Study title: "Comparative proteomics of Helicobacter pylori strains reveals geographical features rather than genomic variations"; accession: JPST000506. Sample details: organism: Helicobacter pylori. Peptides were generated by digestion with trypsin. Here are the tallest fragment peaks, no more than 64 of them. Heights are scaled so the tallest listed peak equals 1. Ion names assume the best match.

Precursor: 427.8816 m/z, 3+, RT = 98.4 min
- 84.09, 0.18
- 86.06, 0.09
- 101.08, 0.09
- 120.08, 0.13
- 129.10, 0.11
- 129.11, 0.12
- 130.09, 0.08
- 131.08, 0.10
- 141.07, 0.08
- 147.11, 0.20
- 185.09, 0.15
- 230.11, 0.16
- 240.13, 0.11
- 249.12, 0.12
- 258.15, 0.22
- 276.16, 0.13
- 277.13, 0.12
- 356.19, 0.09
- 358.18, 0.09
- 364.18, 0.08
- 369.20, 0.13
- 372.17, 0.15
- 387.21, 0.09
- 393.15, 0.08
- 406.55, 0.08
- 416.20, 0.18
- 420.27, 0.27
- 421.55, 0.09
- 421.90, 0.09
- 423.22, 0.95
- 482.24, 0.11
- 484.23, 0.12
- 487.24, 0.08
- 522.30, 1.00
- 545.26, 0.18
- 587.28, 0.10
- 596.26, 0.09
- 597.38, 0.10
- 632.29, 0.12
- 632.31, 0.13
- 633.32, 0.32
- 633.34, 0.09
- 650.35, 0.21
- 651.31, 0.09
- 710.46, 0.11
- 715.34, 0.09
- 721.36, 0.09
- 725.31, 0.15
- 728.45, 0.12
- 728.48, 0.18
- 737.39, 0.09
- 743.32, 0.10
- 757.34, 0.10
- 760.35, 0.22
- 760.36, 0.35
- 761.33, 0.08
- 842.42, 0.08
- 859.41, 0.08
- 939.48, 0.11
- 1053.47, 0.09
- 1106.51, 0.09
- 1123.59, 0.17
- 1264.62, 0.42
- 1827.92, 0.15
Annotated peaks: 147.11 -> y1 +K; 276.16 -> y2 +E; 423.22 -> y3 +F; 522.30 -> y4 +V; 650.35 -> y5 +Q; 737.39 -> y6 +S; 369.20 -> y6++; 1123.59 -> y9 +KEE; 545.26 -> b4; 632.29 -> b5 +S; 760.35 -> b6 +Q; 859.41 -> b7 +V; 258.15 -> y2-H2O; 633.32 -> y5-NH3; 1106.51 -> y9-NH3; 743.32 -> b6-NH3; 372.17 -> b6-NH3++; 131.08 -> a1; 120.08 -> imm(F)
Candidate sequences: {"[Carbamidomethyl]-TKEESQVFEK": "80%", "another sequence or form": "20%"}